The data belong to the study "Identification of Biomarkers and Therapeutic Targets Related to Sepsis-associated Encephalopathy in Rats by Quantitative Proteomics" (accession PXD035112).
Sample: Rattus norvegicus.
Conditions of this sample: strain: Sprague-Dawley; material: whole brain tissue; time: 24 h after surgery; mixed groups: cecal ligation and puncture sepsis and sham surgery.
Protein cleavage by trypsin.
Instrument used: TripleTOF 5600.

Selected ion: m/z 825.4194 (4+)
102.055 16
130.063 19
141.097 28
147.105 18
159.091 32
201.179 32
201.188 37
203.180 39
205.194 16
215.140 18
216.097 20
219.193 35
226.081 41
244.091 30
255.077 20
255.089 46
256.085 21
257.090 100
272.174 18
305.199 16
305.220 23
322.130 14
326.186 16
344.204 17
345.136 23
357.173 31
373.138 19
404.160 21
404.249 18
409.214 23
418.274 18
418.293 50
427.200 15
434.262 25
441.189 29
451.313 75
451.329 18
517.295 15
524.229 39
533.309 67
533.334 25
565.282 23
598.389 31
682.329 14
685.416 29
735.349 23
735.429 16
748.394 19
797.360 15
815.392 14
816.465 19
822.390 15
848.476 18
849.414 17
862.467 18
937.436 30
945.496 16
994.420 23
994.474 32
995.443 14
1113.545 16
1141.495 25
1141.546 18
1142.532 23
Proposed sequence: [iTRAQ8plex]-IDSDSDGFLTENELSQWIQMSFK[iTRAQ8plex]
Confidence: 90%
Could also be: n/a
Formula: C132[13C]14H224N34[15N]2O48S; Monoisotopic mass: 3297.6325 Da; Mass error: +4.8 ppm; Bond coverage: 8 of 22; Source protein: Reticulocalbin-2 (Rcn2, Q62703); Residues: 76-98; Protein's organism: Rattus norvegicus; Residues whose order the peaks leave open: D2-D6, L9-Q19
Fragment assignments:
102.055 imm(E)
159.091 imm(W)
418.293 b1
451.313 y1
598.389 y2
685.416 y3
816.465 y4
937.436 b6
994.474 b7
1141.546 b8